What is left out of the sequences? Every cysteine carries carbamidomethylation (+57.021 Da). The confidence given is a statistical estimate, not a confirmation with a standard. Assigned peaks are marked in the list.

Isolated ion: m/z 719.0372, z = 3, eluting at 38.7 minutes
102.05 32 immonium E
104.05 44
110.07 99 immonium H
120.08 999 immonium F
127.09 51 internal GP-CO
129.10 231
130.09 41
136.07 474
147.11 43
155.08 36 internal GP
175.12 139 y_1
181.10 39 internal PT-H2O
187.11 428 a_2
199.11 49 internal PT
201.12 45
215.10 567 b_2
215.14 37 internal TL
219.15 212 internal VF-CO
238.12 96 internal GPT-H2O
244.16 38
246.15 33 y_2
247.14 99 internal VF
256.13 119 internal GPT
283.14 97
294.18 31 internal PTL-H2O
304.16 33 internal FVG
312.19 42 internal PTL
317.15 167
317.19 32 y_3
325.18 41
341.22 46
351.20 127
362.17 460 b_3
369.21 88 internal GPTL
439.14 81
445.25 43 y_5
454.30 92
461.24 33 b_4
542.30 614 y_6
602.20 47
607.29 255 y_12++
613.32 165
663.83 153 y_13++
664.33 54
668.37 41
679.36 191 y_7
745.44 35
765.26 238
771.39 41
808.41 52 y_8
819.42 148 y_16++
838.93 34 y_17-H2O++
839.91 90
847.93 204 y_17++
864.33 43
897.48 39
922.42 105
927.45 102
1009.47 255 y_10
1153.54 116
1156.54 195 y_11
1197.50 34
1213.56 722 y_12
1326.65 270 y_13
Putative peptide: DVFVGPTLIGFSNEHPGAAAR
Match confidence: 99%
Formula: C97H147N27O29
Calculated monoisotopic mass: 2154.0858 Da
Backbone bonds with an ion: 15 of 20
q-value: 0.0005
Protein match: Large ribosomal subunit protein uL10 (rplJ, Q9KV32)
Organism: Vibrio cholerae
Residues whose order the peaks leave open: D1-V2, P6-L8, S12-N13, G17-A18

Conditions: Sample species: Vibrio cholerae O1 biovar El Tor str. N16961. Conditions of this sample: material: cell lysate immunoprecipitate; genotype: wild type with SPA-tagged vcdP over-expression plasmid; treatment: anti-FLAG pull-down; medium: LB; time: mid-log phase. The proteins had been digested by trypsin. The spectra come from Q Exactive Plus, and fragmentation was by HCD.